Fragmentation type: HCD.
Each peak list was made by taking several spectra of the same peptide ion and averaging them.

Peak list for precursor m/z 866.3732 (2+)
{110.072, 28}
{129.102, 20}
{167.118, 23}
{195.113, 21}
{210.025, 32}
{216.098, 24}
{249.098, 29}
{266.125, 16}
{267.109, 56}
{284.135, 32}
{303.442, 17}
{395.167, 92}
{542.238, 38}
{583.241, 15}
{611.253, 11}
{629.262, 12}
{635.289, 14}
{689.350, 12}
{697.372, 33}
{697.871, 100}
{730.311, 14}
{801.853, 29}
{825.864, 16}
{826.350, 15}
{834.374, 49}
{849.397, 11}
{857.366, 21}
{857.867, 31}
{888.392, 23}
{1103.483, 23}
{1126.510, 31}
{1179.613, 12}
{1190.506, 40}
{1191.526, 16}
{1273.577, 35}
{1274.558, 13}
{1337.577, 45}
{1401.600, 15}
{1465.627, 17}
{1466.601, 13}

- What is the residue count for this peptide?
  The peptide has 15 residues.

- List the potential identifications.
  [+42.0106]-SHQFSSQSAFSSM[+15.9949]SR (0.99)

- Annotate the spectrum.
  583.241 y5
730.311 y6
888.392 y8
1103.483 y10
1190.506 y11
1337.577 y12
1465.627 y13
801.853 y14^2
267.109 b2
395.167 b3
542.238 b4
629.262 b5
1126.510 y11-CH4SO
1273.577 y12-CH4SO
249.098 b2-H2O
611.253 b5-H2O
826.350 b7-H2O
834.374 p-CH4SO^2
857.366 p-H2O^2
857.867 p-NH3^2
216.098 int. SQ
266.125 int. HQ
110.072 immonium H
1191.526 y11 M+1

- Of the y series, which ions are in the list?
  y5, y6, y8, y10, y11, y12, y13 and y14.

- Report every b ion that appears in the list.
  b2, b3, b4 and b5.

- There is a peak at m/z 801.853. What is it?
  That's y14^2 at m/z 801.853, in other words the last 14 residues (HQFSSQSAFSSMSR), charge 2+.